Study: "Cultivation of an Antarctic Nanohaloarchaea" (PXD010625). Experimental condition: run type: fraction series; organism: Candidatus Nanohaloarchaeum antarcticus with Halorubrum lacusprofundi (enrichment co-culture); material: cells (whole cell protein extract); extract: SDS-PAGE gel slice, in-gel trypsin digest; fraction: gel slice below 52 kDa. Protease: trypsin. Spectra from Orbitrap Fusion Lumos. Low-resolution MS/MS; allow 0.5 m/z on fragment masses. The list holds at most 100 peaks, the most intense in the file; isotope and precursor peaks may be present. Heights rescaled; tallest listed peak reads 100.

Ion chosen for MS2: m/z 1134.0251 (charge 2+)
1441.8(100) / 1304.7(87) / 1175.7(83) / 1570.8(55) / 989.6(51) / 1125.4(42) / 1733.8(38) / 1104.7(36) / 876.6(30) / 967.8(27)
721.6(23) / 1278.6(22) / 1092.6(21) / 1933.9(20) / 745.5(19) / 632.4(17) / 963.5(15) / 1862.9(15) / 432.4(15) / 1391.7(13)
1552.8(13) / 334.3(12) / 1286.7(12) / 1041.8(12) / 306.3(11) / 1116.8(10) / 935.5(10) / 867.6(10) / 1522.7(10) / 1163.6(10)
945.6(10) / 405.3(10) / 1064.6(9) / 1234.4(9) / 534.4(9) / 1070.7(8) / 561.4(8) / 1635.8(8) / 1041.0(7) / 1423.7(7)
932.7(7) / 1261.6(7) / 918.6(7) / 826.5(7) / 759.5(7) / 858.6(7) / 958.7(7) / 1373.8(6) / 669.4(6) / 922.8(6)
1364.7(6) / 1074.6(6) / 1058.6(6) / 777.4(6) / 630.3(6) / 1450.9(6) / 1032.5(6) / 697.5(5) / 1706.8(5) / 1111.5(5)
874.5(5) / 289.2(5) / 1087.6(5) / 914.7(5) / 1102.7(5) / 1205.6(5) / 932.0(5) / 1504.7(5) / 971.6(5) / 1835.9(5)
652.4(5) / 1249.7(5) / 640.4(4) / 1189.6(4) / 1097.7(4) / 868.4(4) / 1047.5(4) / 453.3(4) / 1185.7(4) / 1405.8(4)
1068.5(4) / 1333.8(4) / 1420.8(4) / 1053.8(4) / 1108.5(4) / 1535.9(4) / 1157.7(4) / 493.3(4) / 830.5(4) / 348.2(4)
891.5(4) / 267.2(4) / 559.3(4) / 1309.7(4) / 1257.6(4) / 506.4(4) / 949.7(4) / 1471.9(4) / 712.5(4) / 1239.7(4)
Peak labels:
mz,ion
432.4,y4
561.4,y5 +E
632.4,y6 +A
745.5,y7 +L
876.6,y8 +M
989.6,y9 +I
1104.7,y10 +D
1175.7,y11 +A
1304.7,y12 +E
1441.8,y13 +H
721.6,y13²⁺
1570.8,y14 +E
1733.8,y15 +Y
867.6,y15²⁺
1862.9,y16 +E
932.0,y16²⁺
1933.9,y17 +A
967.8,y17²⁺
334.3,b2 +WF
405.3,b3 +A
534.4,b4 +E
697.5,b5 +Y
826.5,b6 +E
963.5,b7 +H
1092.6,b8 +E
1163.6,b9 +A
1278.6,b10 +D
1391.7,b11 +I
1522.7,b12 +M
1635.8,b13 +L
1706.8,b14 +A
1835.9,b15 +E
971.6,y9-H2O
1087.6,y10-NH3
1157.7,y11-H2O
1286.7,y12-H2O
1423.7,y13-H2O
1552.8,y14-H2O
945.6,b7-H2O
1074.6,b8-H2O
1373.8,b11-H2O
1504.7,b12-H2O
306.3,a2
506.4,a4
669.4,a5
935.5,a7
1064.6,a8
1125.4,prec-H2O²⁺
Candidate: WFAEYEHEADIMLAESGIR, almost certain
PTMs: none; Formula: C102H147N25O32S; Theoretical neutral mass: 2266.0365 Da; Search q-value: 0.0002; Observed mass: 2266.036 Da; Order taken from the database: W1-F2, S16-R19